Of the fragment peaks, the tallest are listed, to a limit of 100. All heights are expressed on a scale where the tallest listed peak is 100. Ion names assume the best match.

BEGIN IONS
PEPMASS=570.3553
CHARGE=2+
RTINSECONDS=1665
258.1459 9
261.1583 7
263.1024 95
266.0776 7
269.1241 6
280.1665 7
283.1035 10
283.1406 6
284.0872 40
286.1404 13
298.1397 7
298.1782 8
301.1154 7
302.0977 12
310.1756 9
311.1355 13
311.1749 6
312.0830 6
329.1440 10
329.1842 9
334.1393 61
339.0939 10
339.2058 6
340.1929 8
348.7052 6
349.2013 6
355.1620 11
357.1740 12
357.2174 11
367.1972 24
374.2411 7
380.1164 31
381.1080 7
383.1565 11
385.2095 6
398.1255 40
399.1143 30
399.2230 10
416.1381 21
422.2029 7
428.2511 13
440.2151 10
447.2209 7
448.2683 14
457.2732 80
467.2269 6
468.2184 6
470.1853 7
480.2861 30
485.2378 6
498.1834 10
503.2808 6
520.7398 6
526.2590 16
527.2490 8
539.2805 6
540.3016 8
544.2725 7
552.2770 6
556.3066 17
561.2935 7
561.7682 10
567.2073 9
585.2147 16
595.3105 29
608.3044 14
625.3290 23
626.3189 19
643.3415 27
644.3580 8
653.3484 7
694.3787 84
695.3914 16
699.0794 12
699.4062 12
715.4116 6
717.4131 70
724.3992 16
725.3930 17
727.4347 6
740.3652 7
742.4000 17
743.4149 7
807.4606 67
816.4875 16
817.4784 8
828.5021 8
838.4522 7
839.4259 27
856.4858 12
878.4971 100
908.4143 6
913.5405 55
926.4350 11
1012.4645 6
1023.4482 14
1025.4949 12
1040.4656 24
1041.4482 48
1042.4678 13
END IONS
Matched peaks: y3 261.1583 | y4 374.2411 | y5 503.2808 | y7 717.4131 | y8 816.4875 | y9 913.5405 | y9^2+ 457.2732 | y4-NH3 357.2174 | y7-H2O 699.4062 | y9-H2O^2+ 448.2683
Peptide matches:
1. LIPVTLELGGK [0.99]
Formula: C53H94N12O15
Error: -0.1 ppm
Precursor neutral mass: 1138.696 Da

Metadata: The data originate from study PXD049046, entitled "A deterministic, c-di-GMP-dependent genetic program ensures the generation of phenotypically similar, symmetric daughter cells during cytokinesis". In terms of species, the sample is from Myxococcus xanthus. Recorded for this sample: material: cells; treatment: biotin 100 µM and cephalexin 35 µg/ml; time: 4 h; medium: 1% CTT liquid medium; extract: streptavidin enrichment of biotinylated proteins, on-bead tryptic digest. For digestion, trypsin was used. The peptide ions were fragmented by HCD; the mass spectrometer was Orbitrap Exploris 480.